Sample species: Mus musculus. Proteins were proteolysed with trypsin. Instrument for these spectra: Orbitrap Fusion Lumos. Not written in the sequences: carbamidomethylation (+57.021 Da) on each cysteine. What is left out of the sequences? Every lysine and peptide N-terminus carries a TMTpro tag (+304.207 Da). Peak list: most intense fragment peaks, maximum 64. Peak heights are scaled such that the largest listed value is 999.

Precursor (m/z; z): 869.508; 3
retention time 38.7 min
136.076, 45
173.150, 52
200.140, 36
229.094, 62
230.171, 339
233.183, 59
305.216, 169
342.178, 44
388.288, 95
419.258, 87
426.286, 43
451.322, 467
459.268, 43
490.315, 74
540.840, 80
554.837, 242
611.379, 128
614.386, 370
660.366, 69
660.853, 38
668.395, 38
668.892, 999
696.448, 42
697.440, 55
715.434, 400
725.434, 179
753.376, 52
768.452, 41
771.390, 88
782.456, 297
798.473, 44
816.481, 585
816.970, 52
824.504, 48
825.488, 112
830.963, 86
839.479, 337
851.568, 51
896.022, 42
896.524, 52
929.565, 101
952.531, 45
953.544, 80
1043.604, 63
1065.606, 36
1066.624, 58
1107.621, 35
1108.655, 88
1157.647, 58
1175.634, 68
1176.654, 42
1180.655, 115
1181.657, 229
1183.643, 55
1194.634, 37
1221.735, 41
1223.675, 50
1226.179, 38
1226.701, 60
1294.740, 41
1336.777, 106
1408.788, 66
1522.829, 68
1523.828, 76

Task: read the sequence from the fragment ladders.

With m/z 869.508 and charge 3+, the precursor has a neutral mass of 2605.502 Da.

Reading from the C-terminal end, the y series starts at water plus a proton (19.018):
y1 451.322: +432.304 = K(+304.21)
y2 614.386: +163.064 = Y
y3 715.434: +101.048 = T
y4 816.481: +101.047 = T
y5 929.565: +113.084 = L/I
y6 1043.604: +114.039 = N
y7 1157.647: +114.043 = N
The whole peptide (MH+) lies 1448.86 above the last y ion, matching an unread stretch

Reading the b ions from the N-terminus, with a proton (1.007) as the start:
b1 419.258: +418.251 = N with the terminal +304.21
b2 851.568: +432.310 = K(+304.21)
b4 1108.655: +257.087 = a gap that may be C(+57.02) + P, or E + Q (this step gives no order)
b6 1336.777: +228.122 = a gap that may be D + L/I, or E + V (this step gives no order)

From b 1336.777, y 1157.647 and the neutral mass: 113.09 = L/I

That gives NK[257.087][228.122]LNNLTTYK; these steps do not settle the rest. L = Leu or Ile.

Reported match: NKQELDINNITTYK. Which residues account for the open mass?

257.087: QE, 257.101 by calculation
228.122: LD, 228.111 by calculation
Peptide mass: 2605.490 Da (calculated).

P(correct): 0.99
Annotation: 136.08 = Y immonium, 229.09 = int NN, 305.22 = cleaved tag, 342.18 = int INN, 419.26 = b1, 426.29 = b2++, 451.32 = y1, 490.32 = b3++, 554.84 = b4++, 611.38 = b5++, 614.39 = y2, 668.89 = b6++, 715.43 = y3, 725.43 = b7++, 782.46 = b8++, 798.47 = y4-H2O, 816.48 = y4, 830.96 = b9-NH3++, 839.48 = b9++, 851.57 = b2, 896.02 = b10++, 896.52 = b10++ 13C, 929.57 = y5, 1043.60 = y6, 1108.66 = b4, 1157.65 = y7, 1336.78 = b6